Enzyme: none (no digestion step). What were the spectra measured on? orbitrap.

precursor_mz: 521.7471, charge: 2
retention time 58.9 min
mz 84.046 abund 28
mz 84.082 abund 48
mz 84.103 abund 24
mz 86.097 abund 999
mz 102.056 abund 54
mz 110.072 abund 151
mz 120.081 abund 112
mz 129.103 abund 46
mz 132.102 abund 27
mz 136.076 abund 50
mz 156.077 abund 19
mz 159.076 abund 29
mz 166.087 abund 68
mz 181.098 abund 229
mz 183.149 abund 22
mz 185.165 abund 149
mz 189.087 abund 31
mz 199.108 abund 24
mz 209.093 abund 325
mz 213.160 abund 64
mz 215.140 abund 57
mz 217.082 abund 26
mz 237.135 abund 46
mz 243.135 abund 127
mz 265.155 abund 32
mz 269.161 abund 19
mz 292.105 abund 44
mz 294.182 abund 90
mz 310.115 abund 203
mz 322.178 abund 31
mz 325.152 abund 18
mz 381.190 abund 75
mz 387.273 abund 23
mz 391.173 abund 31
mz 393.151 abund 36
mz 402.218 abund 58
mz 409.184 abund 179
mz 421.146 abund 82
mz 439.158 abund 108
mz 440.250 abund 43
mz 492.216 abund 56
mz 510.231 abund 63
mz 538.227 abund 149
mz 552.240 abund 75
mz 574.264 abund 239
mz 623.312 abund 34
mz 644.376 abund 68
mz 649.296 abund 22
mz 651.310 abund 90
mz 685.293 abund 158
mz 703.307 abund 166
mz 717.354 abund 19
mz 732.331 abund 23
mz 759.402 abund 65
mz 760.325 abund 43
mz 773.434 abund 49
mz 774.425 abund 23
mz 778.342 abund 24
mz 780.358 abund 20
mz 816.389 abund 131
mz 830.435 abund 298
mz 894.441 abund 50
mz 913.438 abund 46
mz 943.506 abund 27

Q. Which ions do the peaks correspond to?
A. 166.087 y1, 265.155 y2, 402.218 y3, 574.264 y5, 703.307 y6, 816.389 y7, 913.438 y8, 778.342 b7, 685.293 y6-H2O, 209.093 b2-H2O, 322.178 b3-H2O, 760.325 b7-H2O, 102.056 a1, 199.108 a2, 215.140 LE-CO internal, 237.135 HV internal, 243.135 LE internal, 310.115 GDH internal, 409.184 GDHV internal, 439.158 EGDH internal, 649.296 PLEGDH internal, 84.046 imm. E-H2O, 86.097 imm. L/I, 110.072 imm. H, 120.081 imm. F

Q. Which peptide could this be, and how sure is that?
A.
1. EPLEGDHVF: 99%

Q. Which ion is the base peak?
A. m/z 86.097 is assigned as imm. L/I, that is, the immonium ion of leucine or isoleucine.

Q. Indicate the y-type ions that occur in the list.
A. y1, y2, y3, y5, y6, y7 and y8.

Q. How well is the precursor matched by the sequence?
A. Calculated m/z: 521.7456; error: +2.8 ppm.